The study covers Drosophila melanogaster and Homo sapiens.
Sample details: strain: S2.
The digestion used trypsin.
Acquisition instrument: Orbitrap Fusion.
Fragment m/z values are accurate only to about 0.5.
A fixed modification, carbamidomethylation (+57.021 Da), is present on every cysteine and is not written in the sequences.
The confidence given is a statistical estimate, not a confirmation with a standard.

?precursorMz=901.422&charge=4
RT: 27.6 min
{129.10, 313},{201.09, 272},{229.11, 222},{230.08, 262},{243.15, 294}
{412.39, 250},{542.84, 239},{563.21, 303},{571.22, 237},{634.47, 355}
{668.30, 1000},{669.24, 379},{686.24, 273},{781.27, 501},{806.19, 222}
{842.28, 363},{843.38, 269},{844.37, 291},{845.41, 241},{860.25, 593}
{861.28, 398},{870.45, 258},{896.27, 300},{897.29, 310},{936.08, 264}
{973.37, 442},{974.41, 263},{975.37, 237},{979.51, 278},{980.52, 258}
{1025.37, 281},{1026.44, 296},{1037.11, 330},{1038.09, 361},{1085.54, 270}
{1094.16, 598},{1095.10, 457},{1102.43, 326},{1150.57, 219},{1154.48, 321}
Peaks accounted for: 668.30 y6, 781.27 y7 +L, 896.27 y8 +D, 1025.37 y9 +E, 1154.48 y10 +E, 634.47 y11^2+ +L, 870.45 y15^2+, 936.08 y16^2+ +M, 979.51 y17^2+ +S, 1037.11 y18^2+ +D, 1094.16 y19^2+ +N, 1150.57 y20^2+ +L, 686.24 b6, 860.25 b8 +SS, 973.37 b9 +L, 1102.43 b10 +E, 229.11 y2-17, 842.28 b8-18, 571.22 y5 or b5, 669.24 y6 isotope, 861.28 b8 isotope, 974.41 b9 isotope
Suggested sequence: KLNNTDSSLEGSGLNDSMDLEDLEEDLPSHTVK
Match probability: 0.99
Other contenders: none found
Mods: none
Formula: C148H240N40O62S
Residues whose order the peaks leave open: K1-D6, G11-G13, D19-D22, P28-K33